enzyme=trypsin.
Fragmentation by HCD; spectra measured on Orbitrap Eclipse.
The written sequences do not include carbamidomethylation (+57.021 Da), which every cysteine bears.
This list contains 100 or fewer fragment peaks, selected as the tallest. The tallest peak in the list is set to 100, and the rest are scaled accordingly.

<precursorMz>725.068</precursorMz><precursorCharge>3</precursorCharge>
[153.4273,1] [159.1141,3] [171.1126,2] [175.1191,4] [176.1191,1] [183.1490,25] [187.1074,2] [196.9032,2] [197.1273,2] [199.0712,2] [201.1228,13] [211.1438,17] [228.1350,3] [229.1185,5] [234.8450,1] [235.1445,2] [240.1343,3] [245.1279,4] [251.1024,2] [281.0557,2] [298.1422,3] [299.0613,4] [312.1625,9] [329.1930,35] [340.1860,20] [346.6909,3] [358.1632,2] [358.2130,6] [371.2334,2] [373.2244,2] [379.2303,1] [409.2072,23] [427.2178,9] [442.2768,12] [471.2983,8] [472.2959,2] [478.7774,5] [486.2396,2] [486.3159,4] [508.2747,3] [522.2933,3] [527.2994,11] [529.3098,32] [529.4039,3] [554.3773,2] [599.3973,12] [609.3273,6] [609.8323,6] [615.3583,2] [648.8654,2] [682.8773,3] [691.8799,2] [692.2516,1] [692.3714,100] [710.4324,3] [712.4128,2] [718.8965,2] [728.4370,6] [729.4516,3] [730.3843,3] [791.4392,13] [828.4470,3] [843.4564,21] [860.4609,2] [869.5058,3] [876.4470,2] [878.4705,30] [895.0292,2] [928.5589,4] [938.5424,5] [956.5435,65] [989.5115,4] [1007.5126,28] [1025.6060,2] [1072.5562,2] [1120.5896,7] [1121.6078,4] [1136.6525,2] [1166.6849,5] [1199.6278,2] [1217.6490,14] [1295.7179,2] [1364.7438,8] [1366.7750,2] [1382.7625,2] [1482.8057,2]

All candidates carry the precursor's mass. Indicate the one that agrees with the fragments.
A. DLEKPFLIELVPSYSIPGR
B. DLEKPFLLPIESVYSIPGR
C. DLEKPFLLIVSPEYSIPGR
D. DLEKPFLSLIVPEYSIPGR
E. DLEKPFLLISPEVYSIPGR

B
Series b and y, matched ions: 15 for A, 23 for B, 14 for C, 11 for D and 17 for E.

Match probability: 99%
Ion assignments: 159.1141: int SV-CO | 175.1191: y1 | 183.1490: int LP-CO | 187.1074: int SV | 201.1228: a2 | 211.1438: int LP | 229.1185: b2 | 245.1279: int PF | 251.1024: int YS | 312.1625: y3-NH3 | 329.1930: y3 | 340.1860: int PIE | 346.6909: y6^2+ | 358.1632: b3 | 358.2130: int PFL | 373.2244: int KPF | 427.2178: int PIES | 442.2768: y4 | 471.2983: int PFLL | 478.7774: b8^2+ | 527.2994: b9^2+ | 529.3098: y5 | 609.3273: y11^2+ | 609.8323: y11^2+ iso1 | 682.8773: b12-H2O^2+ | 691.8799: b12^2+ | 692.3714: y6 | 730.3843: b6 | 791.4392: y7 | 843.4564: b7 | 860.4609: y8-H2O | 878.4705: y8 | 938.5424: b8-H2O | 956.5435: b8 | 989.5115: y9-H2O | 1007.5126: y9 | 1120.5896: y10 | 1166.6849: b10 | 1199.6278: y11-H2O | 1217.6490: y11 | 1295.7179: b11 | 1364.7438: b12-H2O | 1382.7625: b12